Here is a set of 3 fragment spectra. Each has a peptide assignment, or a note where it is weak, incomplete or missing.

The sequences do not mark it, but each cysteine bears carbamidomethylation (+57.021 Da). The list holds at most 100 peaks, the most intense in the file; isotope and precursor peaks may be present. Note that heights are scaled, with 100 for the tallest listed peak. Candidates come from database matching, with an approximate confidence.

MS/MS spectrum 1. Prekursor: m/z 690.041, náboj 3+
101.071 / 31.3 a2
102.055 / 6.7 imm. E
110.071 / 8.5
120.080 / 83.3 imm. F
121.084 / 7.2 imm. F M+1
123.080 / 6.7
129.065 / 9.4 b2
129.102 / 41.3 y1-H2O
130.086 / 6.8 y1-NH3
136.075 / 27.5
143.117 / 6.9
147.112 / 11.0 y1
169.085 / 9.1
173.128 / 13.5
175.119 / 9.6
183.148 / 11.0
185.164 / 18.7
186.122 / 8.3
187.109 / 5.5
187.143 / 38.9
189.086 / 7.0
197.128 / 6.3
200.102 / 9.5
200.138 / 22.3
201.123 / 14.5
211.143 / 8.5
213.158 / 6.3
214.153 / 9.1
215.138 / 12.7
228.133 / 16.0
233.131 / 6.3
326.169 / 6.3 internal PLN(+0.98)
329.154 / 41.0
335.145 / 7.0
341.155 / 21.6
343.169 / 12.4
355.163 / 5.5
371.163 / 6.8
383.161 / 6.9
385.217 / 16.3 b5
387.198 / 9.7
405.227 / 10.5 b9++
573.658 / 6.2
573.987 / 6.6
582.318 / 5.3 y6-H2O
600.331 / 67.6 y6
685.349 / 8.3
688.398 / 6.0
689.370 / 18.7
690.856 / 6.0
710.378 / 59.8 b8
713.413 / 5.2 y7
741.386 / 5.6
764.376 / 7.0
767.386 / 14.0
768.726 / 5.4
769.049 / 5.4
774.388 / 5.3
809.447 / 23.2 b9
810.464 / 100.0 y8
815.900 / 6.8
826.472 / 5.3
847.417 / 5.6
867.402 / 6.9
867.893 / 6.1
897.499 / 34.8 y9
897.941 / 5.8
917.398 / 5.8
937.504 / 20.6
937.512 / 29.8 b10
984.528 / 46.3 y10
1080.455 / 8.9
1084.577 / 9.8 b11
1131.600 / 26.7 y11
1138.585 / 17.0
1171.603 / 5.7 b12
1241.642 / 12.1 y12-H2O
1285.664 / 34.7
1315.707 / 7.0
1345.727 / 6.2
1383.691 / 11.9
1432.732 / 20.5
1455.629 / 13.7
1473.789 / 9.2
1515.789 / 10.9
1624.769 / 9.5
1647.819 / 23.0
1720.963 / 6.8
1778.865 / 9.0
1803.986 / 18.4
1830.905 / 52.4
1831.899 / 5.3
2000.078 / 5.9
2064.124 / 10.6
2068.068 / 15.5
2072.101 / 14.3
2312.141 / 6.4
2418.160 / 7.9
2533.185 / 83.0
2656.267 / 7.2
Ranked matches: {"GAGKAPLN(+0.98)VQFSSPLPGEAVK": 0.95}
Backbone bonds with an ion: 11 of 20; Protein match: Filamin-B (Flnb, Q80X90); Species: Mus musculus

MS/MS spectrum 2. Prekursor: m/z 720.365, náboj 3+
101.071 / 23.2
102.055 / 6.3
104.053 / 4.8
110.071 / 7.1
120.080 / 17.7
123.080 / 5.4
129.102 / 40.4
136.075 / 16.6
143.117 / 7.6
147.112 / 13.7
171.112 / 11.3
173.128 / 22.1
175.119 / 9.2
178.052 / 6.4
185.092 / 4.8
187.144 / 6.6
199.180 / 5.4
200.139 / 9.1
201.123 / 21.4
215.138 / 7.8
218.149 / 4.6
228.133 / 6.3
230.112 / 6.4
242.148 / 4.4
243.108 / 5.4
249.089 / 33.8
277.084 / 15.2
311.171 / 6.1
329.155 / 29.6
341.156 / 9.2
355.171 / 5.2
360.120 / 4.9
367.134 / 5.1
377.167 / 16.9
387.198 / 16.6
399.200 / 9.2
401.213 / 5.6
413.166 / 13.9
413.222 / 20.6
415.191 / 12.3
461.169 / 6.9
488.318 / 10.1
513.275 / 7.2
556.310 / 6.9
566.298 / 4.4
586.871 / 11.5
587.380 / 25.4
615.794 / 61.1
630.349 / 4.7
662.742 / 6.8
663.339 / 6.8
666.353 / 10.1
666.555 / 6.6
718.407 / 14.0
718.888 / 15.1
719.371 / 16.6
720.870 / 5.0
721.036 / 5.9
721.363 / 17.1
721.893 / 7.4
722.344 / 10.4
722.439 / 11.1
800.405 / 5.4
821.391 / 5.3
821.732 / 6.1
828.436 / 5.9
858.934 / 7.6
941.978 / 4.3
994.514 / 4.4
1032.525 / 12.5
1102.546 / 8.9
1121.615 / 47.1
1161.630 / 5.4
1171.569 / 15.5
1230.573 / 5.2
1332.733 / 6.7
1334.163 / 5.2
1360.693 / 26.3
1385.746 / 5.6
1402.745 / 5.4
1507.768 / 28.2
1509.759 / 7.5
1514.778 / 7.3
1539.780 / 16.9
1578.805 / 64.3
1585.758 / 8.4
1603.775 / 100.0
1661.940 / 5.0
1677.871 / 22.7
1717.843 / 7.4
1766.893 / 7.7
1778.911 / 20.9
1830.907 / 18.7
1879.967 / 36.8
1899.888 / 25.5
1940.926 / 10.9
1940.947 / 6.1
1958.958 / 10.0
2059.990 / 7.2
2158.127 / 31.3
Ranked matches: no peptide assigned

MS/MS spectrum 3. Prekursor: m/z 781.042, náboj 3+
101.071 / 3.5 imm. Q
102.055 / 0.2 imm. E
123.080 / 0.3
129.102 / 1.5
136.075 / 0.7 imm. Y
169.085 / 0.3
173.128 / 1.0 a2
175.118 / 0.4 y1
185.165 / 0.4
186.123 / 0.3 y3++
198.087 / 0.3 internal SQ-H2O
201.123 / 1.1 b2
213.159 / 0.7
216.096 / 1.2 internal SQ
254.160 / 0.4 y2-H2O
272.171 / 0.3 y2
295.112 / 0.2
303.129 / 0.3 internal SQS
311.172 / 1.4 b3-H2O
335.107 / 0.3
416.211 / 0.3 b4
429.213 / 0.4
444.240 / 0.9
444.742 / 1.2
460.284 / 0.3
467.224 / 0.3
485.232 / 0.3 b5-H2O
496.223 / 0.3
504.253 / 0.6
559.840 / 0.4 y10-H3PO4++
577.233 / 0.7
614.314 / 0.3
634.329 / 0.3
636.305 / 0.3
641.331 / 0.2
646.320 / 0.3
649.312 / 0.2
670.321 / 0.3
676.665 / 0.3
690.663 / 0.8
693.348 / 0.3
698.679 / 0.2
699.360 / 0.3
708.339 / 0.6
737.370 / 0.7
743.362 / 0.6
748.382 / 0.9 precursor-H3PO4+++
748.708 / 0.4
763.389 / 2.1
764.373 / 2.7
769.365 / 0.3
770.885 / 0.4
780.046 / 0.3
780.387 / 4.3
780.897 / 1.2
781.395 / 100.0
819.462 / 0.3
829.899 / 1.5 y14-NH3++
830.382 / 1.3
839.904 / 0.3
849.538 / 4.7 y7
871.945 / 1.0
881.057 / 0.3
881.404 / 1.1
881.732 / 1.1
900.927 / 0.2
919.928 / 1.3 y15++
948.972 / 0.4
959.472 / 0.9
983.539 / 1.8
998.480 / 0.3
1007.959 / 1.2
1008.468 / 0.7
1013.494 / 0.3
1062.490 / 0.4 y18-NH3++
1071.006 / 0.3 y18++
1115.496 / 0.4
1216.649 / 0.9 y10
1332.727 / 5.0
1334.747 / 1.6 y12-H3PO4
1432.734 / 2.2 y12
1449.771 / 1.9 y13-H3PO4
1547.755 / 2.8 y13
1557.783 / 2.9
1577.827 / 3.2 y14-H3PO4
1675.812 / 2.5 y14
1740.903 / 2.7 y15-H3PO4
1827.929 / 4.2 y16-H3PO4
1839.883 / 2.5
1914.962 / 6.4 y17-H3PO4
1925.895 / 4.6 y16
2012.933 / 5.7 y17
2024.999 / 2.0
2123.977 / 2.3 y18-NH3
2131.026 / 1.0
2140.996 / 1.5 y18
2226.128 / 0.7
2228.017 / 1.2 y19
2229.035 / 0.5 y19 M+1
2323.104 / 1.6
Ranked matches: {"LSQSSYQDSESLS(+79.97)PPRKVPR": 0.80, "LSQSSYQDSES(+79.97)LSPPRKVPR": 0.15}
Protein match: Lamina-associated polypeptide 2, isoforms alpha/zeta (Tmpo, Q61033); Species: Mus musculus

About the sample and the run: The study's record names Homo sapiens and Mus musculus. Digest: trypsin. Fragments with a clear isotope pattern were recalculated as singly charged ions.